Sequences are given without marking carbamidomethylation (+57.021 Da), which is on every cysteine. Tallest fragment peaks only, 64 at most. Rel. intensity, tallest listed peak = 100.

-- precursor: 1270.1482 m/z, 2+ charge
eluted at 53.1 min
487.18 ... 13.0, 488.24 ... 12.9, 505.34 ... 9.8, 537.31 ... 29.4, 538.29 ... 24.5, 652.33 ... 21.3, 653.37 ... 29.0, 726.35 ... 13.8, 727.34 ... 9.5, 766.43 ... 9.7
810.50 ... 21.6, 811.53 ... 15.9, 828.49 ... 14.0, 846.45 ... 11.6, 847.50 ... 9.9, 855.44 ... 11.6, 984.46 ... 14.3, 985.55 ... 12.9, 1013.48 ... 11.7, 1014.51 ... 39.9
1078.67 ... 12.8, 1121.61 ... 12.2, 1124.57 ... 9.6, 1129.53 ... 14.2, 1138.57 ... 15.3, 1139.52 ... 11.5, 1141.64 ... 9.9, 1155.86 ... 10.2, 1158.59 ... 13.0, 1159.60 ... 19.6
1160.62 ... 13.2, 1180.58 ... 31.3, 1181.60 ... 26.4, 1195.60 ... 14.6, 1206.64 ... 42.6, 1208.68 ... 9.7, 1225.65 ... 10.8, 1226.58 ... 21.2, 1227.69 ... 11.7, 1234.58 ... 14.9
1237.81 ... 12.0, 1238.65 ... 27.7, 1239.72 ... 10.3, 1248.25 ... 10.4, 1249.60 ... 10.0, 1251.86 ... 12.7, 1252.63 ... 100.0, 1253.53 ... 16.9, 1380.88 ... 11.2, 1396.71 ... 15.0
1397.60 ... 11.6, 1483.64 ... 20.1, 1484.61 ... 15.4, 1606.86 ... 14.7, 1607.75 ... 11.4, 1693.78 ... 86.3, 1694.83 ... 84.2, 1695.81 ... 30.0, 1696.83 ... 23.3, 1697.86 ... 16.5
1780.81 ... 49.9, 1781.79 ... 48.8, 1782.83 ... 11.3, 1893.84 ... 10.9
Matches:
1. GVTSTSLLSPLSESPVEEFQYIR	90%
Precursor mass error: -1.4 ppm
Explained intensity: 37%
Specificity: one end was not made by the enzyme
Peak assignments:
- a6, 505.34
- y5, 726.35
- b9-H2O, 828.49
- b9, 846.45
- y6, 855.44
- y7, 984.46
- y20^2+, 1141.64
- y9, 1180.58
- y9 iso1, 1181.60
- y10-H2O, 1249.60
- y11, 1396.71
- y11 iso1, 1397.60
- y12, 1483.64
- y12 iso1, 1484.61
- y14, 1693.78
- y14 iso1, 1694.83
- y15, 1780.81
- y15 iso1, 1781.79
- y16, 1893.84

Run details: Sample details: run type: standard; material: synthetic tryptic peptide pool. Spectra were recorded on Orbitrap Fusion ETD using CID fragmentation. MS2 resolution: low (0.5 m/z tolerance). The sample consists of synthetic peptides.